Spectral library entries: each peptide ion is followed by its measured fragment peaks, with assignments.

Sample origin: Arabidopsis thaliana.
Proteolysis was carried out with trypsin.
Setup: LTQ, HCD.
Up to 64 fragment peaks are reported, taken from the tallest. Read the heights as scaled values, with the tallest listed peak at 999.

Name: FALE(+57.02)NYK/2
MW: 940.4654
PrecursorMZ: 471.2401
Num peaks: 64
120.080 999 immonium F
129.065 24
129.102 233 y(1)-H2O
130.064 40
130.086 92 y(1)-NH3
132.080 24
136.075 101 immonium Y
143.117 157
145.060 22
147.112 139 y(1)
157.133 31 internal AL-CO
158.092 22
159.076 54
159.091 52
167.092 21
169.132 27
175.119 83
183.112 52
183.149 19
185.128 26 internal AL
187.143 22
191.117 169 a(2)
193.096 22
197.128 35
201.122 51
203.150 21
207.112 45
214.154 48
219.112 95 b(2)
219.147 25
225.301 25
225.322 20
225.470 22
246.179 32
261.154 31
272.158 26 internal LE(+57.02)-CO
288.201 18
300.154 47 internal LE(+57.02)
301.112 25 internal E(+57.02)N
310.175 40 y(2)
325.617 26
343.234 24
362.183 21 y(5)^2
367.154 19
371.650 18
373.205 25
380.656 24
386.655 30
389.155 19
389.659 22
407.190 31 y(3)-NH3
414.196 37 internal LE(+57.02)N
424.218 86 y(3)
535.250 35
546.289 25
598.388 21
610.282 77 y(4)
645.356 25
701.321 69
723.362 179 y(5)
766.444 21
772.354 46
784.361 21
794.403 96 y(6)
Match probability: 0.90

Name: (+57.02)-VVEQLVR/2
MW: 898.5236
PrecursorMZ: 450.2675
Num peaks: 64
120.080 237
129.102 999 a(1)
130.064 53
130.086 146
136.075 176
141.101 44
143.117 141
144.076 223
147.112 237
155.117 45
158.091 58 y(1)-NH3
159.091 47
167.091 48
173.127 73
175.118 201 y(1)
177.101 62
183.112 41
183.149 85
186.122 48
197.127 74
200.138 134
201.121 43
204.133 77
209.128 41
212.138 54
214.117 148
219.149 40
223.106 62
224.871 60
224.898 49
226.153 70
228.133 41
228.169 192 a(2)
240.133 38
244.164 292
246.179 71
254.148 51
256.164 39 b(2)
257.160 191 y(2)-NH3
285.153 49
297.117 72
313.184 55
354.156 52
358.205 71
372.163 135
381.219 41
441.230 55
474.288 41
475.260 104
515.327 58 y(4)
528.318 51
588.345 132
601.304 86
615.320 174
616.335 51
626.355 45
627.324 75
637.321 50
638.303 38
644.369 335 y(5)
687.404 51
728.411 47
743.443 172 y(6)
744.434 177
Match probability: 0.90